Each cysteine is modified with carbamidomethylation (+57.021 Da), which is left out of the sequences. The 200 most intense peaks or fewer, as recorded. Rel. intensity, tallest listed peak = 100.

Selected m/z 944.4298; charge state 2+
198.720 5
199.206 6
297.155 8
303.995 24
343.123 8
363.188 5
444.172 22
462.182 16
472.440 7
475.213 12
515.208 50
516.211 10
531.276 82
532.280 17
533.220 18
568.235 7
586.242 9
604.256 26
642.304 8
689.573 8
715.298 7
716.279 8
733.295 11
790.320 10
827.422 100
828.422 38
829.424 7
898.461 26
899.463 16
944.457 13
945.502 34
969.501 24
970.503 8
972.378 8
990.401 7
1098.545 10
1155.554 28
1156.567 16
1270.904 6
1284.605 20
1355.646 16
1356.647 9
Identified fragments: 297.16: int PAQ, 343.12: b4-H2O, 363.19: y3, 444.17: b5-H2O, 462.18: b5, 515.21: b6-H2O, 516.21: b6-H2O iso1, 531.28: y5, 532.28: y5 iso1, 533.22: b6, 586.24: b7-H2O, 604.26: b7, 642.30: y6-NH3, 733.30: b8, 790.32: b9, 827.42: y8, 828.42: y8 iso1, 829.42: y8 iso2, 898.46: y9, 899.46: y9 iso1, 969.50: y10, 970.50: y10 iso1, 990.40: b11, 1098.55: y11, 1155.55: y12, 1156.57: y12 iso1, 1284.61: y13, 1355.65: y14, 1356.65: y14 iso1
Possible sequences:
- (ac)-SSSGTAAEGEAAPAQPASEK: secure
Calculated mass: 1886.8494 Da
Bond coverage: 10 of 19
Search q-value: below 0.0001
Neutral mass: 1886.845 Da
Stretches of unproven order: S1-T5, P13-Q15, P16-A17, S18-K20

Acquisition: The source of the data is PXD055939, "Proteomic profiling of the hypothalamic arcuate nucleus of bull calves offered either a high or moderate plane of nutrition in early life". The analysed material came from Bos taurus. Experimental condition: material: hypothalamic arcuate nucleus. The sample was digested using trypsin. Acquisition: HCD on Q Exactive HF.